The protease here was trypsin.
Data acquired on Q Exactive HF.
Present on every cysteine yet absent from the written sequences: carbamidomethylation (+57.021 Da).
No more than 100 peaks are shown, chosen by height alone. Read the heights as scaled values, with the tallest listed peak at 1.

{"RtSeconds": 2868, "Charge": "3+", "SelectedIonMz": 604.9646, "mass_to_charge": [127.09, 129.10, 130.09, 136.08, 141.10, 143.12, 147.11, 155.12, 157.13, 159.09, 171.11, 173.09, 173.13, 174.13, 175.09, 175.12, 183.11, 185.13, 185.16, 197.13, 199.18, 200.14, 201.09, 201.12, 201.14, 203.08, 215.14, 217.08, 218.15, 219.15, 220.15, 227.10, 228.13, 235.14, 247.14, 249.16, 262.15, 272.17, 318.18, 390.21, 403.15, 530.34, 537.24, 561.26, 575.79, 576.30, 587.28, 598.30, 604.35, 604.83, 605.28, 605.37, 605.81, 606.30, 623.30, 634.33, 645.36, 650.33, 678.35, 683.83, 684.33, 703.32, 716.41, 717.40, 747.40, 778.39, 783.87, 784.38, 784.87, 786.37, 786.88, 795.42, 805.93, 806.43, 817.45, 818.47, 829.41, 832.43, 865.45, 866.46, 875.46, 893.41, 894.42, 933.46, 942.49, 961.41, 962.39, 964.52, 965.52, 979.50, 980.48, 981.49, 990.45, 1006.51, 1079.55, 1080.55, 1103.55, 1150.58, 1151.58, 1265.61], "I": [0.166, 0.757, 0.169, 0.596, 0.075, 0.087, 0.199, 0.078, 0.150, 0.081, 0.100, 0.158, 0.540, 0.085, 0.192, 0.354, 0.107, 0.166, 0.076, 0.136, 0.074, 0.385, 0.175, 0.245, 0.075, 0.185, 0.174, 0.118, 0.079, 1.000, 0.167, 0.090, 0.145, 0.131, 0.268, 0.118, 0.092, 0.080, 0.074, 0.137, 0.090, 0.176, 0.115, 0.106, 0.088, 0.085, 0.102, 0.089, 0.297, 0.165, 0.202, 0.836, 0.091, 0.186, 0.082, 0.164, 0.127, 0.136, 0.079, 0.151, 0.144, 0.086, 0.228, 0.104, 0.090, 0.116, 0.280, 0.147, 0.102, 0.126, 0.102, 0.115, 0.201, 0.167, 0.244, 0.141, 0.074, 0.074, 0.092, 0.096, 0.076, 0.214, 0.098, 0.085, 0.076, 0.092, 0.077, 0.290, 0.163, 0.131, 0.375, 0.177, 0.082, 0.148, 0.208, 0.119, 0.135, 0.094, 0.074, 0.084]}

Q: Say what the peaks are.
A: 175.12: y1 +R; 530.34: y4 +NIK; 645.36: y5 +D; 716.41: y6 +A; 817.45: y7 +T; 964.52: y8 +F; 1079.55: y9 +D; 1150.58: y10 +A; 575.79: y10^2; 1265.61: y11 +D; 683.83: y12^2 +T; 783.87: y14^2 +AE; 247.14: b2 +FV; 318.18: b3 +A; 200.14: y3-NH3^2; 219.15: a2; 403.15: internal TDAD; 220.15: a2 M+1; 576.30: y10^2 M+1; 684.33: y12^2 M+1; 717.40: y6 M+1; 965.52: y8 M+1; 1080.55: y9 M+1; 1151.58: y10 M+1

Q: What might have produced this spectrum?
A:
1) FVAETDADFTADNIKR (confidence 99%)